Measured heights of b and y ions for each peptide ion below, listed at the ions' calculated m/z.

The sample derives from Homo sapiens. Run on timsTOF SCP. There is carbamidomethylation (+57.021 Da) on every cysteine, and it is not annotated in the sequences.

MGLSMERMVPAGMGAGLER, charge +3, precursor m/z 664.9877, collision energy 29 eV
[1035.478, 0.42] "b9"
[958.477, 0.41] "y10"
[936.410, 0.30] "b8"
[931.458, 0.48] "y18²⁺"
[902.947, 0.48] "y17²⁺"
[861.425, 0.40] "y9"
[846.405, 0.43] "y16²⁺"
[845.401, 0.55] "b17²⁺"
[805.370, 0.30] "b7"
[802.889, 0.28] "y15²⁺"
[790.388, 0.26] "y8"
[737.369, 0.38] "y14²⁺"
[733.366, 0.22] "y7"
[724.829, 0.60] "b14²⁺"
[672.847, 0.21] "y13²⁺"
[649.268, 0.48] "b6"
[630.799, 0.07] "b12²⁺"
[602.326, 0.57] "y6"
[602.288, 0.50] "b11²⁺"
[566.769, 0.48] "b10²⁺"
[545.304, 0.29] "y5"
[529.277, 0.55] "y11²⁺"
[518.243, 0.55] "b9²⁺"
[479.742, 1.00] "y10²⁺"
[474.267, 0.66] "y4"
[468.709, 0.48] "b8²⁺"
[403.188, 0.45] "b7²⁺"
[389.185, 0.43] "b4"
[302.153, 0.45] "b3"

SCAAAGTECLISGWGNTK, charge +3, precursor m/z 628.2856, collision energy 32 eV
[1264.599, 0.17] "y11"
[1135.556, 0.14] "y10"
[1021.408, 0.27] "b10"
[975.526, 0.04] "y9"
[908.324, 0.21] "b9"
[862.442, 0.44] "y8"
[749.358, 1.00] "y7"
[748.293, 0.19] "b8"
[747.356, 0.12] "y14²⁺"
[662.326, 0.79] "y6"
[632.803, 0.19] "y11²⁺"
[619.250, 0.11] "b7"
[605.304, 0.33] "y5"
[568.282, 0.41] "y10²⁺"
[518.203, 0.38] "b6"
[461.181, 0.21] "b5"
[431.725, 0.47] "y8²⁺"
[419.225, 0.66] "y4"
[390.144, 0.54] "b4"
[375.182, 0.17] "y7²⁺"
[362.203, 0.17] "y3"
[319.107, 0.53] "b3"
[248.160, 0.20] "y2"
[248.070, 0.64] "b2"

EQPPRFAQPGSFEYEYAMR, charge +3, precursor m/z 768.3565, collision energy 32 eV
[1471.696, 0.04] "b13"
[1349.583, 0.07] "y11"
[1252.530, 0.06] "y10"
[1195.585, 0.03] "b11"
[1195.509, 0.11] "y9"
[1108.553, 0.05] "b10"
[1108.477, 0.20] "y8"
[1023.481, 1.00] "y17²⁺"
[974.954, 0.24] "y16²⁺"
[963.936, 0.07] "b16²⁺"
[961.408, 0.24] "y7"
[954.479, 0.41] "b8"
[926.428, 0.07] "y15²⁺"
[882.405, 0.06] "b15²⁺"
[832.366, 0.53] "y6"
[826.421, 0.03] "b7"
[817.884, 0.09] "b14²⁺"
[755.383, 0.03] "b6"
[739.324, 0.10] "y12²⁺"
[736.352, 0.14] "b13²⁺"
[675.295, 0.78] "y11²⁺"
[671.831, 0.04] "b12²⁺"
[669.302, 0.43] "y5"
[608.315, 0.11] "b5"
[598.296, 0.12] "b11²⁺"
[598.258, 0.06] "y9²⁺"
[554.780, 0.30] "b10²⁺"
[554.742, 0.24] "y8²⁺"
[540.260, 0.45] "y4"
[526.270, 0.08] "b9²⁺"
[481.208, 0.07] "y7²⁺"
[477.743, 0.19] "b8²⁺"
[452.214, 0.15] "b4"
[416.687, 0.23] "y6²⁺"
[413.714, 0.12] "b7²⁺"
[377.197, 0.24] "y3"
[355.161, 0.06] "b3"
[306.159, 0.22] "y2"
[258.108, 0.40] "b2"

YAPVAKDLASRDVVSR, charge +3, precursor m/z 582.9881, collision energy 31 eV
[889.485, 0.04] "y8"
[858.472, 0.09] "b8"
[792.447, 0.21] "y15²⁺"
[756.928, 0.74] "y14²⁺"
[745.388, 0.08] "b7"
[731.416, 0.19] "y6"
[708.402, 0.63] "y13²⁺"
[658.868, 1.00] "y12²⁺"
[623.349, 0.39] "y11²⁺"
[575.315, 0.04] "y5"
[559.302, 0.80] "y10²⁺"
[502.266, 0.26] "b5"
[501.788, 0.42] "y9²⁺"
[465.258, 0.20] "b9²⁺"
[460.288, 0.45] "y4"
[445.246, 0.27] "y8²⁺"
[361.219, 0.34] "y3"
[332.160, 0.38] "b3"
[262.151, 0.10] "y2"
[235.108, 0.23] "b2"

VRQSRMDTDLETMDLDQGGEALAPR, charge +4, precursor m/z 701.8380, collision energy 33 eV
[1126.585, 0.14] "y11"
[1046.475, 0.25] "b18²⁺"
[1017.965, 0.14] "b17²⁺"
[1013.501, 0.13] "y10"
[966.454, 0.06] "y18²⁺"
[953.935, 0.29] "b16²⁺"
[898.474, 0.29] "y9"
[896.422, 0.29] "b15²⁺"
[873.436, 0.10] "b7"
[858.417, 0.34] "y16²⁺"
[839.880, 0.92] "b14²⁺"
[782.366, 0.55] "b13²⁺"
[770.416, 0.65] "y8"
[758.409, 0.32] "b6"
[716.846, 0.65] "b12²⁺"
[713.394, 0.77] "y7"
[666.322, 0.68] "b11²⁺"
[656.373, 0.68] "y6"
[627.369, 0.40] "b5"
[601.801, 0.29] "b10²⁺"
[545.259, 0.55] "b9²⁺"
[527.330, 1.00] "y5"
[507.254, 0.23] "y10²⁺"
[456.293, 0.75] "y4"
[449.741, 0.41] "y9²⁺"
[437.222, 0.57] "b7²⁺"
[343.209, 0.88] "y3"
[314.188, 0.22] "b5²⁺"
[272.172, 0.50] "y2"
[264.169, 0.65] "y5²⁺"

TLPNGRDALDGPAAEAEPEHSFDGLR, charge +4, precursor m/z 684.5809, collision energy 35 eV
[1186.549, 0.20] "y10"
[1110.554, 0.36] "b11"
[1057.506, 0.51] "y9"
[1053.532, 0.30] "b10"
[1021.482, 0.09] "b20²⁺"
[938.505, 0.20] "b9"
[841.892, 0.67] "y16²⁺"
[831.411, 0.60] "y7"
[775.384, 0.72] "b16²⁺"
[764.855, 0.61] "y14²⁺"
[729.336, 0.95] "y13²⁺"
[694.352, 0.41] "y6"
[675.344, 0.66] "b14²⁺"
[629.297, 0.83] "y11²⁺"
[607.320, 0.28] "y5"
[593.778, 0.66] "y10²⁺"
[555.781, 0.61] "b11²⁺"
[529.257, 1.00] "y9²⁺"
[483.256, 0.81] "b5"
[460.251, 0.50] "y4"
[416.209, 0.69] "y7²⁺"
[345.224, 0.80] "y3"
[304.164, 0.43] "y5²⁺"
[215.139, 0.84] "b2"

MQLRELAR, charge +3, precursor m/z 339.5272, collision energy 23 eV
[757.468, 0.27] "y6"
[644.384, 0.39] "y5"
[529.292, 0.36] "b4"
[488.283, 0.34] "y4"
[443.267, 1.00] "y7²⁺"
[379.238, 0.07] "y6²⁺"
[359.240, 0.63] "y3"

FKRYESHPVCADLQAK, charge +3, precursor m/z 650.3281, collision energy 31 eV
[1001.508, 0.17] "y9"
[948.469, 0.16] "b7"
[904.456, 0.19] "y8"
[901.936, 0.35] "b15²⁺"
[866.417, 0.28] "b14²⁺"
[811.410, 0.21] "b6"
[805.387, 0.43] "y7"
[802.388, 0.29] "b13²⁺"
[745.846, 1.00] "b12²⁺"
[724.378, 0.35] "b5"
[652.814, 0.56] "b10²⁺"
[645.357, 0.24] "y6"
[613.303, 0.26] "y11²⁺"
[574.320, 0.27] "y5"
[572.799, 0.29] "b9²⁺"
[523.264, 0.11] "b8²⁺"
[501.258, 0.59] "y9²⁺"
[474.738, 0.88] "b7²⁺"
[452.731, 0.44] "y8²⁺"
[432.272, 0.32] "b3"
[218.150, 0.28] "y2"

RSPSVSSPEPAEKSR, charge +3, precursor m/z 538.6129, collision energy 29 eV
[927.453, 0.28] "b9"
[913.474, 0.22] "y8"
[816.421, 0.16] "y7"
[798.410, 0.13] "b8"
[729.365, 0.28] "y14²⁺"
[701.358, 0.46] "b7"
[687.378, 1.00] "y6"
[614.326, 0.18] "b6"
[590.326, 0.40] "y5"
[544.273, 0.41] "y10²⁺"
[527.294, 0.15] "b5"
[519.289, 0.18] "y4"
[500.757, 0.27] "y9²⁺"
[464.230, 0.19] "b9²⁺"
[457.241, 0.35] "y8²⁺"
[428.225, 0.26] "b4"
[408.714, 0.36] "y7²⁺"
[399.709, 0.32] "b8²⁺"
[390.246, 0.28] "y3"
[351.182, 0.19] "b7²⁺"
[344.193, 0.98] "y6²⁺"
[307.666, 0.41] "b6²⁺"
[262.151, 0.13] "y2"
[244.140, 0.26] "b2"

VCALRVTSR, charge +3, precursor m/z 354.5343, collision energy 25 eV
[731.452, 0.07] "y6"
[481.764, 1.00] "y8²⁺"
[462.267, 0.57] "y4"
[401.748, 0.43] "y7²⁺"
[363.199, 0.45] "y3"
[309.688, 0.58] "y5²⁺"

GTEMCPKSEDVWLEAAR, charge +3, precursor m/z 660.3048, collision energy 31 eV
[1234.508, 0.11] "b11"
[1175.569, 0.15] "y10"
[1135.439, 0.32] "b10"
[959.495, 0.13] "y8"
[910.919, 0.05] "y15²⁺"
[891.370, 0.22] "b8"
[846.398, 0.28] "y14²⁺"
[844.468, 0.21] "y7"
[831.861, 0.36] "b14²⁺"
[804.338, 0.16] "b7"
[780.877, 0.50] "y13²⁺"
[767.339, 0.25] "b13²⁺"
[745.399, 0.56] "y6"
[710.797, 0.33] "b12²⁺"
[700.862, 0.24] "y12²⁺"
[676.243, 0.26] "b6"
[652.336, 0.27] "y11²⁺"
[617.758, 0.39] "b11²⁺"
[579.190, 0.26] "b5"
[568.223, 0.15] "b10²⁺"
[559.320, 1.00] "y5"
[446.236, 0.85] "y4"
[419.159, 0.38] "b4"
[373.203, 0.39] "y6²⁺"
[317.193, 0.37] "y3"
[288.119, 0.28] "b3"
[280.164, 0.40] "y5²⁺"
[246.156, 0.23] "y2"

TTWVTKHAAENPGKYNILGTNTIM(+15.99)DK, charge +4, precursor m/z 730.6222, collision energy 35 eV
[1033.515, 0.60] "y19²⁺"
[1008.503, 0.24] "y9"
[996.526, 0.19] "b9"
[899.947, 0.88] "b16²⁺"
[897.956, 0.53] "y16²⁺"
[895.419, 0.61] "y8"
[842.926, 0.09] "b15²⁺"
[840.935, 0.43] "y15²⁺"
[838.398, 0.44] "y7"
[737.350, 0.24] "y6"
[717.393, 0.32] "b6"
[697.347, 0.23] "b13²⁺"
[668.836, 0.42] "b12²⁺"
[623.307, 0.52] "y5"
[620.309, 1.00] "b11²⁺"
[589.298, 0.39] "b5"
[563.288, 0.53] "b10²⁺"
[561.297, 0.38] "y10²⁺"
[522.259, 0.62] "y4"
[498.767, 0.89] "b9²⁺"
[488.250, 0.24] "b4"
[463.248, 0.61] "b8²⁺"
[448.213, 0.83] "y8²⁺"
[409.175, 0.71] "y3"
[389.182, 0.91] "b3"